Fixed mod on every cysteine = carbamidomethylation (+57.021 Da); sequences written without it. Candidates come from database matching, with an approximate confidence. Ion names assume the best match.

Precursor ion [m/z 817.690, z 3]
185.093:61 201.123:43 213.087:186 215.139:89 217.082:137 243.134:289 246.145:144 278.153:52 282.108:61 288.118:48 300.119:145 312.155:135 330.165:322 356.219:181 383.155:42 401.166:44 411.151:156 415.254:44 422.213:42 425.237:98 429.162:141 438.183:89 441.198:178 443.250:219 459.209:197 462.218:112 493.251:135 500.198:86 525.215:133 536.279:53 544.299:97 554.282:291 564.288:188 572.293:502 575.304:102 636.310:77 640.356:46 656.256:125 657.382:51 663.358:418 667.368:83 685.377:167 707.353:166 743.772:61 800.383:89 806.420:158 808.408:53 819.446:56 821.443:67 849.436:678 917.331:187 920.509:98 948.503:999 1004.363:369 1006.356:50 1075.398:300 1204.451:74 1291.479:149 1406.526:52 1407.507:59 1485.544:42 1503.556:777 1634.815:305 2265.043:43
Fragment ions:
278.153 y2+ +MK
438.183 y3+ +C
525.215 y4+ +S
656.256 y5+ +M
917.331 y7+ +TC
1004.363 y8+ +S
1075.398 y9+ +A
1204.451 y10+ +E
1291.479 y11+ +S
1503.556 y13+ +PD
422.213 b5+
493.251 b6+ +A
564.288 b7+ +A
663.358 b8+ +V
849.436 b9+ +W
948.503 b10+ +V
1485.544 y13-H2O+
743.772 y13-NH3++
821.443 a9+
920.509 a10+
185.093 PD-CO internal
213.087 PD internal
217.082 SE internal
282.108 PDS-H2O internal
288.118 SEA internal
300.119 PDS internal
312.155 VPD internal
429.162 PDSE internal
500.198 PDSEA internal
Match: AGGVHAAVWVPDSEASTCMSCMK
Estimated probability: 99%
PTMs: only the fixed ones
Elemental formula: C101H159N29O34S4
Share of listed intensity explained: 56%
Backbone bonds with an ion: 15 of 22
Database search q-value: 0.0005
Protein's organism: Nematostella vectensis
Observed mass: 2450.048 Da
Order not fixed by the main ion series: A1-H5, P11-D12, T17-C18, M22-K23

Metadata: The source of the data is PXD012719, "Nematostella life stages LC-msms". Sample source (organism): Nematostella vectensis. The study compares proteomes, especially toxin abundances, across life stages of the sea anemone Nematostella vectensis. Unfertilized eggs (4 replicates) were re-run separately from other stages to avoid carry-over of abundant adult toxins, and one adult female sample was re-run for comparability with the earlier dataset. Proteins were subjected to digestion with trypsin. Data acquired on Q Exactive. Charge deconvolution was applied to those fragments whose charge was readable.